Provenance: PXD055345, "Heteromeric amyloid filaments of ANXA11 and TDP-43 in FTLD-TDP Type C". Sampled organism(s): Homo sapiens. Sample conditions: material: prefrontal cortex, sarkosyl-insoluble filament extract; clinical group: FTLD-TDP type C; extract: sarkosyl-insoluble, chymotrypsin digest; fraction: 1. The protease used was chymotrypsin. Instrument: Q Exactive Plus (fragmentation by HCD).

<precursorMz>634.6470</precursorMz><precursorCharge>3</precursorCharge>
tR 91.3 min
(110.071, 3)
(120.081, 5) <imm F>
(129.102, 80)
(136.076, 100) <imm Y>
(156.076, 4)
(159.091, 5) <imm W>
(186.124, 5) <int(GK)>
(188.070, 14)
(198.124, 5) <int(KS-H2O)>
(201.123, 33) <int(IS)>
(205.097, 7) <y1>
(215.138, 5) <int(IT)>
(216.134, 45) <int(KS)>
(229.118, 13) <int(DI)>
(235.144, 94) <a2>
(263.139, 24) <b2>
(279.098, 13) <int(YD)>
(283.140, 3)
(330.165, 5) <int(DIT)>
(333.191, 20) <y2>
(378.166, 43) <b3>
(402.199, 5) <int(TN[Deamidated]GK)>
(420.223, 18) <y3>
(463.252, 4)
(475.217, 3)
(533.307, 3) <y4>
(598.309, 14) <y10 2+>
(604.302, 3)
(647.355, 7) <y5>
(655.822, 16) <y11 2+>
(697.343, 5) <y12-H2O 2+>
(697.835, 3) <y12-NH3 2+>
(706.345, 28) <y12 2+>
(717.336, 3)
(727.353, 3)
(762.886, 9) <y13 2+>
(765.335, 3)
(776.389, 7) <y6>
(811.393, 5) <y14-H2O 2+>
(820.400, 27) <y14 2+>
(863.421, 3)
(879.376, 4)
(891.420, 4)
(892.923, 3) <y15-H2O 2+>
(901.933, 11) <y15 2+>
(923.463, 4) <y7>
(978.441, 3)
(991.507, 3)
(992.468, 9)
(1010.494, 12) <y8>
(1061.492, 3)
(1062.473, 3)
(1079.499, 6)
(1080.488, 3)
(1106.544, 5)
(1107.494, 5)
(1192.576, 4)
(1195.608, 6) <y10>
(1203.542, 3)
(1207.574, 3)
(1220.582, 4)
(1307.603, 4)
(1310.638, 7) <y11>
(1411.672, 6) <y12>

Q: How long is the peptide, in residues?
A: 16 residues long.

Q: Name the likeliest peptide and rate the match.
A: VYDITN[Deamidated]GKSFENISKW
Certainty: near certain

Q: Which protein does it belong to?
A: Ras-related protein Rab-10 (RAB10, P61026), residues 88 to 103.